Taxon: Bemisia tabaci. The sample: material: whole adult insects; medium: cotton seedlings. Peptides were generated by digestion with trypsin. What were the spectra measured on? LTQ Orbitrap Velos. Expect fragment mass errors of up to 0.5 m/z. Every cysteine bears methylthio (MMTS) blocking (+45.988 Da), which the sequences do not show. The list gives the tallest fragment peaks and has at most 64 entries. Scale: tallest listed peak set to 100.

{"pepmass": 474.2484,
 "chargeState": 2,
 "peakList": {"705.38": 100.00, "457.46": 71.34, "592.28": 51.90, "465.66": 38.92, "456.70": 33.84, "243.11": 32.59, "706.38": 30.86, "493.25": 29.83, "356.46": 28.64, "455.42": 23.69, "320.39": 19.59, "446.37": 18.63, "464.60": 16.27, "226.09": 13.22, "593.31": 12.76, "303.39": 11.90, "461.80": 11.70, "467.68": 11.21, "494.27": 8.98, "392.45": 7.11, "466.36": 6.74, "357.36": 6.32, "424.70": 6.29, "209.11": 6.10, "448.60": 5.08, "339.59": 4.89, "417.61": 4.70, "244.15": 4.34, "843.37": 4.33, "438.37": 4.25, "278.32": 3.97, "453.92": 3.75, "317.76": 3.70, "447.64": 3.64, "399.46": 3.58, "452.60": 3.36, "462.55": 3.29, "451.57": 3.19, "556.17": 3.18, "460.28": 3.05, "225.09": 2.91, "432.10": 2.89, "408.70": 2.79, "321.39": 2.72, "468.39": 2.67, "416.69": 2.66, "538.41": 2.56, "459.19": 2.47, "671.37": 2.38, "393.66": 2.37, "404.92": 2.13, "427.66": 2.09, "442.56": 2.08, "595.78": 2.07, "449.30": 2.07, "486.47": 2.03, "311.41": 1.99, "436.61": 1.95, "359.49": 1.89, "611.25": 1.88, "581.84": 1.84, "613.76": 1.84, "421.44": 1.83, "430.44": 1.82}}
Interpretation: NQLVTNMK
P(correct): 90%
Other possibilities: none close
Theoretical neutral mass: 946.4906 Da; Mass error: -8.8 ppm; Cleavages seen: 3 of 7; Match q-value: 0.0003; Organism: Bemisia tabaci; Order taken from the database: N1-Q2, T5-K8
Ions assigned:
493.25 y(4)
592.28 y(5)
705.38 y(6)
243.11 b(2)
455.42 b(4)
225.09 b(2)-H2O
226.09 b(2)-NH3
465.66 parent-H2O^2+
494.27 y(4) isotope
593.31 y(5) isotope
706.38 y(6) isotope